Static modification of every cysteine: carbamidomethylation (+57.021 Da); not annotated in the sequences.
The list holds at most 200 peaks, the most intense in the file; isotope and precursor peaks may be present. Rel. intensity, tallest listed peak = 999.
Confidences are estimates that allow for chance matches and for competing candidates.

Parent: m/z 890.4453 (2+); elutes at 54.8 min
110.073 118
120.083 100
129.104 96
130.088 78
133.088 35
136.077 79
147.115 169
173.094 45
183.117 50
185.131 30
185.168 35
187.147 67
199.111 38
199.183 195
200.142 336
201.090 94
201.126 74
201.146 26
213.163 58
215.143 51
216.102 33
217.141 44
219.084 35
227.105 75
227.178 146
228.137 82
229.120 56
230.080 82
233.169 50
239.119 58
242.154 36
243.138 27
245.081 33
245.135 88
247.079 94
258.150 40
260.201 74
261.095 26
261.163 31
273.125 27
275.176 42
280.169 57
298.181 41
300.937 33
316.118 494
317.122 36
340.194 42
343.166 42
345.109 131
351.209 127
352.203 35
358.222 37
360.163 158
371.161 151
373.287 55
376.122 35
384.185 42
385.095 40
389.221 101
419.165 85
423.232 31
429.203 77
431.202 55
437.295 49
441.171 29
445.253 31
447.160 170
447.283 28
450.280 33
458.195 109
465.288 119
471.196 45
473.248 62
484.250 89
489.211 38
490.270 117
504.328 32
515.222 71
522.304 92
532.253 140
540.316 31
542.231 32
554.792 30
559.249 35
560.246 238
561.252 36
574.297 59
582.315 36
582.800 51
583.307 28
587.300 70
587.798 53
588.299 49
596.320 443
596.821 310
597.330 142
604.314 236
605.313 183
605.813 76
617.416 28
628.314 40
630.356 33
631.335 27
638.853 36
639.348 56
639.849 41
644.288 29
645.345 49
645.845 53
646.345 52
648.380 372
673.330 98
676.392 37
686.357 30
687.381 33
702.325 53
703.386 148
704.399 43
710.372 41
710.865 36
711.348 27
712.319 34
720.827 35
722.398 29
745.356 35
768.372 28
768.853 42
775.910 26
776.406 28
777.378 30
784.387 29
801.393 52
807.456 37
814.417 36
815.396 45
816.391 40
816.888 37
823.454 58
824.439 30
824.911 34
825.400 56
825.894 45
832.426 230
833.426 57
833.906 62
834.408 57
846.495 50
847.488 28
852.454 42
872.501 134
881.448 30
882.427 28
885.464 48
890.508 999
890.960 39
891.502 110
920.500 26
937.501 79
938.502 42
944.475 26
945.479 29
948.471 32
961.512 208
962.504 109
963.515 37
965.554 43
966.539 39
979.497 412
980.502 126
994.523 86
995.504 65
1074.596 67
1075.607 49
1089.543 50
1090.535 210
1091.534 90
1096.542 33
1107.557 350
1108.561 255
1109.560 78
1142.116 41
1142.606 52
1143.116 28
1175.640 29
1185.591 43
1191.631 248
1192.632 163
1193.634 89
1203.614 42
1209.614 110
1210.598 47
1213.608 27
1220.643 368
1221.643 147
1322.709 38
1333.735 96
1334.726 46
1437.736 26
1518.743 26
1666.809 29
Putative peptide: AEDMLLQFEVNTNQK
Chance of being right: 0.99
PTMs: none
Chemical formula: C76H122N20O27S
Monoisotopic mass: 1778.8509 Da
Precursor mass error: +14.1 ppm
Backbone bonds with an ion: 13 of 14
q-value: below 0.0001
Precursor neutral mass: 1778.876 Da
Peak annotations:
120.083: imm. F
129.104: y1-H2O
130.088: y1-NH3
147.115: y1
173.094: a2
201.090: b2
258.150: y2-NH3
275.176: y2
316.118: b3
317.122: b3 isotope
343.166: int(EVN)
358.222: int(MLL)
360.163: int(DML)
376.122: int(EDM)
389.221: y3
419.165: a4
447.160: b4
473.248: y4-NH3
489.211: int(EDML)
490.270: y4
532.253: a5
542.231: b5-H2O
560.246: b5
561.252: b5 isotope
604.314: y5
605.313: y5 isotope
673.330: b6
686.357: y6-NH3
703.386: y6
801.393: b7
814.417: y7-H2O
815.396: y7-NH3
832.426: y7
833.426: y7 isotope
881.448: prec-H2O++
948.471: b8
979.497: y8
980.502: y8 isotope
1089.543: y9-H2O
1090.535: y9-NH3
1091.534: y9-NH3 isotope
1107.557: y9
1108.561: y9 isotope
1109.560: y9 2nd isotope
1203.614: y10-NH3
1220.643: y10
1221.643: y10 isotope
1333.735: y11

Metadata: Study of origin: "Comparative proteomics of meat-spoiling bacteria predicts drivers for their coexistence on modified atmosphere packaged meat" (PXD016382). The sample: material: bacterial cells; medium: meat simulation medium; time: exponential growth phase. The protease used was trypsin. The spectra come from Q Exactive HF-X, and fragmentation was by HCD.